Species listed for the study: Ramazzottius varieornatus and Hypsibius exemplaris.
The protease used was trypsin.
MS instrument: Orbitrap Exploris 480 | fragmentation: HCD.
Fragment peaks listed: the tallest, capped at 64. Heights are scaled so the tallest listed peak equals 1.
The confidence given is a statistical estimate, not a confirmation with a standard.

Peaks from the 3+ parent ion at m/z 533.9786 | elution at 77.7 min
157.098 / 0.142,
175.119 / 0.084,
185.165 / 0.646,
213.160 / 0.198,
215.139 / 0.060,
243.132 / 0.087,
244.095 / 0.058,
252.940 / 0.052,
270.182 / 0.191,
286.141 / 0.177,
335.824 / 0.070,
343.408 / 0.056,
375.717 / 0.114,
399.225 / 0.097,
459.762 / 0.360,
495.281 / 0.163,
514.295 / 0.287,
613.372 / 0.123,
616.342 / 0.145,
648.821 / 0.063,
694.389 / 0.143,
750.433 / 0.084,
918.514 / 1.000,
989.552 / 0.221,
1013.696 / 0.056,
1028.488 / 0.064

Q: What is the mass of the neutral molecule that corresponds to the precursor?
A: A neutral mass of 1598.914 Da follows from (m/z − 1.00728) × 3.

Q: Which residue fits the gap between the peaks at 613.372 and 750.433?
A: Difference 137.061, in line with histidine (H) (residue mass 137.059).

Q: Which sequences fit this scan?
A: VLGVELAPAHVPLER
Probability correct: 99%

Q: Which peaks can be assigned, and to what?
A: 175.119 -> y1, 514.295 -> y4, 613.372 -> y5, 750.433 -> y6, 375.717 -> y6^2, 918.514 -> y8, 459.762 -> y8^2, 989.552 -> y9, 495.281 -> y9^2, 616.342 -> y11^2, 694.389 -> y13^2, 213.160 -> b2, 270.182 -> b3, 185.165 -> a2, 157.098 -> internal GV, 215.139 -> internal EL-CO, 243.132 -> internal EL, 286.141 -> internal GVE, 399.225 -> internal LGVE

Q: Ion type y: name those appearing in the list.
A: y1, y4, y5, y6, y8, y9, y11 and y13.